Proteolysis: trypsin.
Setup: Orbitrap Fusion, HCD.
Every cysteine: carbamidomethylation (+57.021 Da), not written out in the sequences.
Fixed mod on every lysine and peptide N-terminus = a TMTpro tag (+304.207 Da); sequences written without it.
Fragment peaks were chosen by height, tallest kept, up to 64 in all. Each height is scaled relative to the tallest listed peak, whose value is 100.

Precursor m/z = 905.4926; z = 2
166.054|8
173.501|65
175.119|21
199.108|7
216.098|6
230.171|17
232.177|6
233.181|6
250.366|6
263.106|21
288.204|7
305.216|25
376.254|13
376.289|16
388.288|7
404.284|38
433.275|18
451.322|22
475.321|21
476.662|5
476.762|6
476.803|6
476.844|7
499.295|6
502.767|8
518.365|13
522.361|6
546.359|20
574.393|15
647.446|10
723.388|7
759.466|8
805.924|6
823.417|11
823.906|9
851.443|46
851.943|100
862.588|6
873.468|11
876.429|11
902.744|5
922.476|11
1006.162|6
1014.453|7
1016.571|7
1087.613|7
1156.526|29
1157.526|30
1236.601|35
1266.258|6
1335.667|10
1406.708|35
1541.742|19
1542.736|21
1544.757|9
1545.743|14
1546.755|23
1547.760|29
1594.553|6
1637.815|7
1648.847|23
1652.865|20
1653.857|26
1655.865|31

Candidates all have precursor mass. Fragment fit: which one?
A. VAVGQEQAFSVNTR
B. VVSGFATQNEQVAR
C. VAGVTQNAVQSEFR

It is A, VAVGQEQAFSVNTR.

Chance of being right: 0.99
Annotated peaks:
ion	m/z
y1+	175.119
tag ion	305.216
a1+	376.289
b1+	404.284
b2+	475.321
b3+	574.393
y6+	723.388
b5+	759.466
y8+	922.476
b7+	1016.571
b8+	1087.613
y11+	1236.601
y12+	1335.667
y13+	1406.708